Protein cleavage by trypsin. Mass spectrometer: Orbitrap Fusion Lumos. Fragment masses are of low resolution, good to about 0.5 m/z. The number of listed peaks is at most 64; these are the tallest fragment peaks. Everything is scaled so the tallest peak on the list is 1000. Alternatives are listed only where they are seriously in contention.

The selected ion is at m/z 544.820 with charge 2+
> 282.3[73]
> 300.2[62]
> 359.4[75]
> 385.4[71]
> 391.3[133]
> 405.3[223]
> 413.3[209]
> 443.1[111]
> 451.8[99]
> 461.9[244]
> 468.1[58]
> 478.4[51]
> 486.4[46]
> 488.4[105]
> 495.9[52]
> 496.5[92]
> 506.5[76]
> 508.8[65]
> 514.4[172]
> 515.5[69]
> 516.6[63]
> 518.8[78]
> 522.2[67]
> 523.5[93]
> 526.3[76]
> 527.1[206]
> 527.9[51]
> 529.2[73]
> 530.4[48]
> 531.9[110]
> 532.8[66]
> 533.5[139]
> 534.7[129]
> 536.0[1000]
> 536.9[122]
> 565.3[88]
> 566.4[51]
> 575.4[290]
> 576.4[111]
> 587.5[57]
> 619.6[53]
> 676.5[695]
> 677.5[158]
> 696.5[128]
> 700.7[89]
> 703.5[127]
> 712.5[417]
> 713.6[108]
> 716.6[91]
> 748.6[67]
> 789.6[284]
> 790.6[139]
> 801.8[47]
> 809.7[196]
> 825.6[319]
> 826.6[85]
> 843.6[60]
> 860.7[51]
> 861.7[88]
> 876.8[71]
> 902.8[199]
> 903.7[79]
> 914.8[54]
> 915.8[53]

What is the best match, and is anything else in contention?
VSLLTSELAR
Assignment confidence: 99%

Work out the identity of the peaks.
b3-H2O+	282.3
y3+	359.4
a4+	385.4
b4+	413.3
y4+	488.4
b5-H2O+	496.5
b5+	514.4
b5+ iso1	515.5
parent-H2O++	536.0
y5+	575.4
y5+ iso1	576.4
y6+	676.5
y6+ iso1	677.5
b7-H2O+	712.5
b7-H2O+ iso1	713.6
y7+	789.6
y7+ iso1	790.6
b8-H2O+	825.6
b8-H2O+ iso1	826.6
b8+	843.6
y8+	902.8
y8+ iso1	903.7
b9+	914.8

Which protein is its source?
BAT2 N-terminal domain-containing protein (SELMODRAFT_446880, D8SV41), residues 182 to 191; it is shared, with other genes numbering 1.

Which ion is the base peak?
m/z 536.0 is due to parent-H2O++, that is, the whole peptide after loss of water.